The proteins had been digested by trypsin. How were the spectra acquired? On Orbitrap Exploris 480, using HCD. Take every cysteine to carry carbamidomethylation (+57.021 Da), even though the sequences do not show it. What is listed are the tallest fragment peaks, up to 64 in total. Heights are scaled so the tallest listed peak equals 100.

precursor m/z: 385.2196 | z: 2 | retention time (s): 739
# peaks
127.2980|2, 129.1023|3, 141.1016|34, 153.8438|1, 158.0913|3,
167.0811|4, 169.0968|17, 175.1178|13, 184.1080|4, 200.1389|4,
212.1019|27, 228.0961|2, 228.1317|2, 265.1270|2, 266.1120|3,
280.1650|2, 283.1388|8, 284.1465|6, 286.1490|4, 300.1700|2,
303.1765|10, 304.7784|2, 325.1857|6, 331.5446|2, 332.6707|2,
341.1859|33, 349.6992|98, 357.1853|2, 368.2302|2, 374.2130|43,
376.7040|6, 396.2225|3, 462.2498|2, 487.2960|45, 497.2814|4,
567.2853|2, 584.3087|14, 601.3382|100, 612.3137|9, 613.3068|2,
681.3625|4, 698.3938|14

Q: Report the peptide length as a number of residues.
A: Peptide length = 7 residues.

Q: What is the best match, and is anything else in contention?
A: {"APNLAQR": 0.99}

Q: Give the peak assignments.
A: 175.12: y1 | 303.18: y2 | 374.21: y3 | 487.30: y4 | 601.34: y5 | 698.39: y6 | 349.70: y6(2+) | 169.10: b2 | 283.14: b3 | 396.22: b4 | 158.09: y1-17 | 286.15: y2-17 | 357.19: y3-17 | 584.31: y5-17 | 681.36: y6-17 | 341.19: y6-17(2+) | 265.13: b3-18 | 266.11: b3-17 | 141.10: a2 | 368.23: a4 | 376.70: parent-17(2+) | 184.11: internal PN-28 | 200.14: internal NL-28 | 212.10: internal PN | 228.13: internal NL | 325.19: internal PNL

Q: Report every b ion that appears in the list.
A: b2, b3 and b4.

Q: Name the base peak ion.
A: Ion: y5. m/z: 601.3382. Corresponds to the last 5 residues (NLAQR), charge 1+.

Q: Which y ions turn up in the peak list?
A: y1, y2, y3, y4, y5 and y6.